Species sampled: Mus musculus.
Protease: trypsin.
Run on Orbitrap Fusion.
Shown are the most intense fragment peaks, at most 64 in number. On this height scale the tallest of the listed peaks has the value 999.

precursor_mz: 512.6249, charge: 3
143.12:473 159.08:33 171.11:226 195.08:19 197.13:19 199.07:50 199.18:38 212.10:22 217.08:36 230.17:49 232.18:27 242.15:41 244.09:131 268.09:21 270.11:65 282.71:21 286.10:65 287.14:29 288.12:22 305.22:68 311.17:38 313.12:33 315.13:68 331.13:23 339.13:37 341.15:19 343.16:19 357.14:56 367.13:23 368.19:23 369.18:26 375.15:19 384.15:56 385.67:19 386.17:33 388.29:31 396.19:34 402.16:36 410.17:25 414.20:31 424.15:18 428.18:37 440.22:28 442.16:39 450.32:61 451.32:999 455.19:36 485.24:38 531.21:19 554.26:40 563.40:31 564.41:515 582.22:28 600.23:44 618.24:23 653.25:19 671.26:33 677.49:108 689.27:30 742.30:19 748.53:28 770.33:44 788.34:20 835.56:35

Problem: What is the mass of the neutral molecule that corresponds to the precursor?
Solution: With 1.00728 as the proton mass, (m/z − 1.00728) × 3 = 1534.853 Da.

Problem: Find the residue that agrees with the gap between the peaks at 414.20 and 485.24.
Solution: The difference is 71.04, which corresponds to alanine (A), residue mass 71.04.

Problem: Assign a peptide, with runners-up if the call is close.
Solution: {"AVAGDASESALLK(tmtpro)": "99%"}

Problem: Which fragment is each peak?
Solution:
143.12 a2
159.08 int AS
171.11 b2
199.07 int SE-18
217.08 int SE
242.15 b3
244.09 int AGD
270.11 int ASE-18
282.71 y2^2
288.12 int ASE
305.22 intact tag
315.13 int AGDA
331.13 int GDAS
343.16 int VAGD
375.15 int ASES
396.19 b5-18
414.20 b5
451.32 y1
485.24 b6
554.26 b7-18
564.41 y2
677.49 y3
748.53 y4
770.33 b9-18
788.34 b9
835.56 y5

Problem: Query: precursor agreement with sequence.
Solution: The m/z should be 512.6249 in theory, so the error is +0.1 ppm.

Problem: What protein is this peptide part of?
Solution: Sodium/potassium-transporting ATPase subunit alpha-1 (Atp1a1, Q8VDN2), residues 446 to 458.

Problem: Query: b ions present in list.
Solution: b2, b3, b5, b6 and b9.

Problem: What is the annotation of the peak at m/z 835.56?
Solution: m/z: 835.56 | Ion: y5 | Description: the last 5 residues (SALLK), charge 1+